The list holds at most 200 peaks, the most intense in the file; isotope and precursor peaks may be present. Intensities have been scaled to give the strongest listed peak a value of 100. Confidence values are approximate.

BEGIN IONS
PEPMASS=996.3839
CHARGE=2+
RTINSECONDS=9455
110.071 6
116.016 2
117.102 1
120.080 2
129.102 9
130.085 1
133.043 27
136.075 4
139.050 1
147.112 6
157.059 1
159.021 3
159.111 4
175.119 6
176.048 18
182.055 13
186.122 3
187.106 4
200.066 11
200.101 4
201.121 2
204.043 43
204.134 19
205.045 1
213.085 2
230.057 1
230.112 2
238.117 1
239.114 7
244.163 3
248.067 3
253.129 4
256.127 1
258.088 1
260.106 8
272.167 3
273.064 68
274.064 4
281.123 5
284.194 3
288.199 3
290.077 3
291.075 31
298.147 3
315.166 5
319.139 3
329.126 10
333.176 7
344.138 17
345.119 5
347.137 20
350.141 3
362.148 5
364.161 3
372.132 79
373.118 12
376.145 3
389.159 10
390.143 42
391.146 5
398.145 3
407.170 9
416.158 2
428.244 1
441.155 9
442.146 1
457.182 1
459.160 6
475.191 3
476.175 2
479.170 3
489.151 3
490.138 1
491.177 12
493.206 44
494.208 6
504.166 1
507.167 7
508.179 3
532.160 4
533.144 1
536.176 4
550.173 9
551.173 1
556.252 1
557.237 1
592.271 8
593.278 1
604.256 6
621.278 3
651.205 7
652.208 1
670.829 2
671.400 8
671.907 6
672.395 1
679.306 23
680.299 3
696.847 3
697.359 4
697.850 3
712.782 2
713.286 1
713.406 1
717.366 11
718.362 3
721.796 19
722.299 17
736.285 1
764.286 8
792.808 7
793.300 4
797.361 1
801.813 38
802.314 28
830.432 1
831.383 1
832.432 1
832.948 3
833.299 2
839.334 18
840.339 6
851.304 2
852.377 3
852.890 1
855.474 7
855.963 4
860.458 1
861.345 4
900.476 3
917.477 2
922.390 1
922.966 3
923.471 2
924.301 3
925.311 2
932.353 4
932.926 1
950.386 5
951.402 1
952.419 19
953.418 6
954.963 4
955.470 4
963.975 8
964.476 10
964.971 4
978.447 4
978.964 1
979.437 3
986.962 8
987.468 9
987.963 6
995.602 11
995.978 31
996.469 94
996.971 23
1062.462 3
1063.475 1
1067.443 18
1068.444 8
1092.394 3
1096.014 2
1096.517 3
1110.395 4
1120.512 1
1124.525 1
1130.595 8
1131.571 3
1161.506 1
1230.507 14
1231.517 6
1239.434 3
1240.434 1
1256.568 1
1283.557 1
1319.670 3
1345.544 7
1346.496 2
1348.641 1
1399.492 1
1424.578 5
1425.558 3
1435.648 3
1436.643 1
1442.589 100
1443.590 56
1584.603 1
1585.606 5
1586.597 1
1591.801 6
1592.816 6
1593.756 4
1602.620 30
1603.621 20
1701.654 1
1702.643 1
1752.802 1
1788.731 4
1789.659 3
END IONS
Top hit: [+43.0058]-C[+57.0215]SVC[+57.0215]PDYDLC[+57.0215]SVC[+57.0215]EGK
Probability correct: 99%
Modifications: carbamylation on the N-terminus, carbamidomethylation on C1, carbamidomethylation on C4, carbamidomethylation on C10 and carbamidomethylation on C13
Formula: C78H122N22O31S4
Calculated monoisotopic mass: 1990.7529 Da
Error: +0.2 ppm
Explained intensity: 62%
Bond coverage: 15 of 15
Species: Homo sapiens
Stretches of unproven order: none
Fragment matches:
- 129.102: y1-18
- 130.085: y1-17
- 133.043: C(cam) immonium
- 136.075: Y immonium
- 147.112: y1
- 176.048: a1
- 186.122: y2-18
- 187.106: y2-17
- 204.043: b1
- 204.134: y2
- 205.045: b1 isotope
- 213.085: internal PD
- 230.057: internal C[+57.0215]S-18
- 248.067: internal C[+57.0215]S
- 258.088: internal C[+57.0215]P
- 260.106: internal VC[+57.0215]
- 273.064: b2-18
- 291.075: b2
- 315.166: y3-18
- 329.126: internal SVC[+57.0215]-18
- 333.176: y3
- 347.137: internal SVC[+57.0215]
- 362.148: a3
- 372.132: b3-18
- 373.118: internal C[+57.0215]PD
- 390.143: b3
- 391.146: b3 isotope
- 475.191: y4-18
- 476.175: y4-17
- 491.177: internal PDYD
- 493.206: y4
- 494.208: y4 isotope
- 507.167: internal C[+57.0215]SVC[+57.0215]
- 532.160: b4-18
- 536.176: internal C[+57.0215]PDY
- 550.173: b4
- 551.173: b4 isotope
- 592.271: y5
- 593.278: y5 isotope
- 604.256: internal PDYDL
- 679.306: y6
- 721.796: y12^2
- 722.299: y12^2 isotope
- 764.286: internal PDYDLC[+57.0215]
- 792.808: y13-18^2
- 801.813: y13^2
- 802.314: y13^2 isotope
- 839.334: y7
- 840.339: y7 isotope
- 952.419: y8
- 953.418: y8 isotope
- 1067.443: y9
- 1068.444: y9 isotope
- 1230.507: y10
- 1231.517: y10 isotope
- 1345.544: y11
- 1424.578: y12-18
- 1425.558: y12-17
- 1442.589: y12
- 1443.590: y12 isotope
- 1584.603: y13-18
- 1585.606: y13-17
- 1586.597: y13-17 isotope
- 1602.620: y13
- 1603.621: y13 isotope
- 1788.731: y15

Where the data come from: The sample comes from Homo sapiens. The sample: material: cell line; strain: 59M. The peptides come from proteins digested with trypsin. Fragmentation: HCD.